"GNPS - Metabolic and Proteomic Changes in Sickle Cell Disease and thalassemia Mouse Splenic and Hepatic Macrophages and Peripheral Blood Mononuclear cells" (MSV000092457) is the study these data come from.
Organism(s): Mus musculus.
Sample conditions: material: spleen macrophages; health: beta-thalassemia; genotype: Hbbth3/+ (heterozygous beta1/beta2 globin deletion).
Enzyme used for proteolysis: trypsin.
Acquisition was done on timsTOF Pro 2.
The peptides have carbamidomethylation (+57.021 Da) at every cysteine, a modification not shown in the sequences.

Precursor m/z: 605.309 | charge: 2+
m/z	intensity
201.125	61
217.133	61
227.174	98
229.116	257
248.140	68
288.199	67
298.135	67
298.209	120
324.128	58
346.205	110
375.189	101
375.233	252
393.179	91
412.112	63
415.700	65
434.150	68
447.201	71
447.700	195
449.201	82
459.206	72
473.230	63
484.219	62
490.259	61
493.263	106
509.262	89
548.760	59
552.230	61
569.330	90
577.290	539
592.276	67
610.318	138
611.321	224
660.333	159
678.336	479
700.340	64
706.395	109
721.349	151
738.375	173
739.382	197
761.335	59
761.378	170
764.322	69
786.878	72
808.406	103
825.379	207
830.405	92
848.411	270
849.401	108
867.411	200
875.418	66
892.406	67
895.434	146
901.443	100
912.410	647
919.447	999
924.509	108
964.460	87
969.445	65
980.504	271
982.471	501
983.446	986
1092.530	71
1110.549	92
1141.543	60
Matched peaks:
- 288.199: y2+
- 375.233: y3+
- 490.259: y4+
- 577.290: y5+
- 678.336: y6+
- 825.379: y7+
- 912.410: y8+
- 983.446: y9+
- 548.760: y10++
- 227.174: b2+
- 298.209: b3+
- 473.230: y4-NH3+
- 660.333: y6-H2O+
- 761.378: y7-CH4SO+
- 848.411: y8-CH4SO+
- 447.700: y8-H2O++
- 919.447: y9-CH4SO+
- 569.330: b6-CH4SO+
Peptide matches:
* LIASM[+15.9949]TSDSLR | near certain
Modified residues: oxidation on M5; Formula: C49H88N14O19S; Bonds covered: 9 of 10; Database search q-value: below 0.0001; Observed mass: 1208.603 Da; Residues the ladder does not order: L10-R11
Apparently also in the isolation window: VELEQTYQAK, 2+, precursor 604.81. Ions: b2+ 229.116, y3+ 346.205, y5+ 610.318, y6+ 738.375, y7+ 867.411, y8+ 980.504